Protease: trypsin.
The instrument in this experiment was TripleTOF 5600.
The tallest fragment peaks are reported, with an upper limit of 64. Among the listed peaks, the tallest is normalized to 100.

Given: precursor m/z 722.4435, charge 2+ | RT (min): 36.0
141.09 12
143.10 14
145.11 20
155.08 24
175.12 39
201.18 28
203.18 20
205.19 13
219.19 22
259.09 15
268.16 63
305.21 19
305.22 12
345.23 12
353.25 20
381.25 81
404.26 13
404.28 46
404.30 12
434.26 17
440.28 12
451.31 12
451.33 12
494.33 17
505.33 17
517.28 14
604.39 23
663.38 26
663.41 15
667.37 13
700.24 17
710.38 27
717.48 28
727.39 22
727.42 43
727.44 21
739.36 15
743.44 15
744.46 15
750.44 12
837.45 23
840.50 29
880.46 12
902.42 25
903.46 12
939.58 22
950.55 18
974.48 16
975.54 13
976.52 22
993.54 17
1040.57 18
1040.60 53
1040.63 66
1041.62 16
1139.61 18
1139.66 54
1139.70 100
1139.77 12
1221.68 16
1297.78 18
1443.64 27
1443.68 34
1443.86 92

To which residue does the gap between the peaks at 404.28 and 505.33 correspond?
A difference of 101.05 is observed; it matches threonine (T), residue mass 101.05.

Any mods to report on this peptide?
Modified: yes (an iTRAQ 8-plex tag on the N-terminus).

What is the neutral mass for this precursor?
1442.872 Da. Working: subtract the proton mass 1.00728 from the m/z, then multiply by 2.

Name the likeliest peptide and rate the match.
1. (itraq8)-VTVIPIGIGDR | 99%

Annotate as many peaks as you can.
y_1 (175.12), internal PIG (268.16), internal IPIG (381.25), b_1 (404.28), b_2 (505.33), y_5 (517.28), b_3 (604.39), y_7-NH3 (710.38), b_4 (717.48), y_7 (727.42), y_8 (840.50), y_9 (939.58), y_10 (1040.60)

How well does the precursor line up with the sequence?
Expected m/z 722.4455; deviation -2.7 ppm.

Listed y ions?
y1, y5, y7, y8, y9 and y10.

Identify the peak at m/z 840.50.
Assignment for m/z 840.50: y_8, i.e. the last 8 residues (IPIGIGDR), charge 1+.